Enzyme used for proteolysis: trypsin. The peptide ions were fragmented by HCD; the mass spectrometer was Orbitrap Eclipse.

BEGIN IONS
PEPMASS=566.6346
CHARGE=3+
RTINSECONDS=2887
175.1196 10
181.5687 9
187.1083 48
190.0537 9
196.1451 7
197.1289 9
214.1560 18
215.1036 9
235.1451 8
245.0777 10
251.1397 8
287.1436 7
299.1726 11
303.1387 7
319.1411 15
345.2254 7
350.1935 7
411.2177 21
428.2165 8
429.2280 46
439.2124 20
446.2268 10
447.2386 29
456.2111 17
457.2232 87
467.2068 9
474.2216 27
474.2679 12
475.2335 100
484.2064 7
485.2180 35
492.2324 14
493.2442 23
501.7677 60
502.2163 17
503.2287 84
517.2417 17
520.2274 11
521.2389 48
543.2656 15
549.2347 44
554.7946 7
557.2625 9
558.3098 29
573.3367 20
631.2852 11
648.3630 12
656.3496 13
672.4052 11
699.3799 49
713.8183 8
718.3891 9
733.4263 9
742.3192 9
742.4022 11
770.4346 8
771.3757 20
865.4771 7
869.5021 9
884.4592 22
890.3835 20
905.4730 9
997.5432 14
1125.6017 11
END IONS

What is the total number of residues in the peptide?
Peptide length = 15 residues.

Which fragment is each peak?
a2 187.11; y8 884.46; y7 771.38; y4-NH3 439.21; y5 543.27; y9 997.54; y6 656.35; y11^2 648.36; y13^2 742.40; y10 1125.60; y1 175.12; b2 215.10; b5^2 287.14; y10-NH3^2 554.79

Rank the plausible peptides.
DVSTK[+42.0106]QIIDISHGSR, probability 99%

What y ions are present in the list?
y1, y5, y6, y7, y8, y9, y10, y11 and y13.

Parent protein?
ERAD-associated E3 ubiquitin-protein ligase DOA10 (SSM4, P40318), residues 1236 to 1250.

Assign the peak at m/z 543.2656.
At m/z 543.2656 the ion is y5, which denotes the last 5 residues (SHGSR), charge 1+.